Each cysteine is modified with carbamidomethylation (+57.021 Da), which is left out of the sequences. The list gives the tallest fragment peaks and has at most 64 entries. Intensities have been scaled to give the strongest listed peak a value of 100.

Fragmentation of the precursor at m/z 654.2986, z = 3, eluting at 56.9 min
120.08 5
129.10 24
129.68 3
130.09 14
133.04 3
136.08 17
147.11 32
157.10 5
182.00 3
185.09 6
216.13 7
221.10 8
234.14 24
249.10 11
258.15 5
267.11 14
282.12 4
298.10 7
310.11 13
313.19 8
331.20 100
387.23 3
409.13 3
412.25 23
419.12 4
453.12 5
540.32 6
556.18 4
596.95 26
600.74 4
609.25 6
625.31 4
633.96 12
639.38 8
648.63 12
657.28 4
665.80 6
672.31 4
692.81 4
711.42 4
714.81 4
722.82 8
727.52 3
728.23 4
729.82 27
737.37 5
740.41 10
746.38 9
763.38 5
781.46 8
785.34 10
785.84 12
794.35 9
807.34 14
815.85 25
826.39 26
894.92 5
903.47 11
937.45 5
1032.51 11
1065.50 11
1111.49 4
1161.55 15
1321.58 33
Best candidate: (carb)-EHCEEYGRLLNADPSK
Match confidence: strong
Lower-ranked matches: none
Chemical formula: C81H125N25O30S | Theoretical neutral mass: 1959.8745 Da | Mass error: -0.3 ppm
Peak labels:
y1-H2O 129.10
y1-NH3 130.09
imm. C(cam) 133.04
imm. Y 136.08
y1 147.11
y3-H2O^2 157.10
int. PS 185.09
y2-H2O 216.13
y2 234.14
a2 282.12
int. HC 298.10
b2 310.11
y3-H2O 313.19
y3 331.20
int. LLNA 412.25
int. CEE 419.12
int. HCEE 556.18
y15^3 596.95
b9-NH3^2 600.74
b9^2 609.25
parent-NH3^3 648.63
b10-NH3^2 657.28
b10^2 665.80
b11^2 722.82
b5 728.23
y13-H2O^2 737.37
y13^2 746.38
b13-NH3^2 807.34
b13^2 815.85
y14^2 826.39
y15^2 894.92

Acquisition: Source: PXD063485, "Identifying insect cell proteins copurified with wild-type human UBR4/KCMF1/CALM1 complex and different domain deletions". The sample analysed here came from Trichoplusia ni. Sample details: strain: High Five cells; material: purified recombinant human UBR4/KCMF1/CALM1 complex with copurified insect proteins; extract: HisTrap affinity and size-exclusion purification. Proteins were cut into peptides with trypsin. Spectra were recorded on Orbitrap Exploris 480 using HCD fragmentation.